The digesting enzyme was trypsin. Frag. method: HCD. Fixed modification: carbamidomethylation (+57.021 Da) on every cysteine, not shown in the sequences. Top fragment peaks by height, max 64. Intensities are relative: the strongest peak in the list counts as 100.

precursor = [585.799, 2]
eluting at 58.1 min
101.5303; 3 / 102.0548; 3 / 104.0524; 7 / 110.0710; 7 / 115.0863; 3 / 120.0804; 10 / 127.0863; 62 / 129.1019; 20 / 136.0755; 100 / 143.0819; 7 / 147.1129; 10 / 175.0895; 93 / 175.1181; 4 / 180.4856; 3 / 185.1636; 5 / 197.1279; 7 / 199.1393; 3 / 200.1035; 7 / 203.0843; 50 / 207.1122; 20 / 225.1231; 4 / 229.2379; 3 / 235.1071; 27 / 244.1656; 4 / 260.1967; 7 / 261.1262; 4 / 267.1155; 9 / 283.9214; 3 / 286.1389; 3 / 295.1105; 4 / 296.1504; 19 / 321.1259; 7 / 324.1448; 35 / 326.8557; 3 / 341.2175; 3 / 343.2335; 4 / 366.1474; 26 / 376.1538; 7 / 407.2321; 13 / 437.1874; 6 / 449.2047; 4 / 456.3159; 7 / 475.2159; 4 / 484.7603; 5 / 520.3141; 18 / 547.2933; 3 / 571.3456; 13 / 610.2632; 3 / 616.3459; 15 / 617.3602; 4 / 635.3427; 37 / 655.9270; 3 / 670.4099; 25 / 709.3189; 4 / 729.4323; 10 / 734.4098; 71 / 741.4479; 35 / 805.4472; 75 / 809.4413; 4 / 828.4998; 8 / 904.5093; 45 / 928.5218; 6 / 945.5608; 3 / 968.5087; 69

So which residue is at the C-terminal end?
K, lysine.

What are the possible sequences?
AMYAVDLM(+15.99)LK
Confidence: 99%

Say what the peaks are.
Imm-Y 136.0755
a2 175.0895
y7 805.4472
y6 734.4098
y8 968.5087
b2 203.0843
y8-CH4SO 904.5093
y5 635.3427
y7-CH4SO 741.4479
int. YA 235.1071
b3 366.1474
y6-CH4SO 670.4099
int. YA-CO 207.1122
y1-H2O 129.1019
y4 520.3141
y3 407.2321
y5-CH4SO 571.3456
y1 147.1129
int. MY-CO 267.1155
Imm-M 104.0524
y4-CH4SO 456.3159
int. DLM(+15.99) 376.1538
y2 260.1967
b4 437.1874
y8++ 484.7603
y3-CH4SO 343.2335
int. YAVD 449.2047
int. MY 295.1105
int. LM(+15.99) 261.1262
int. AVD 286.1389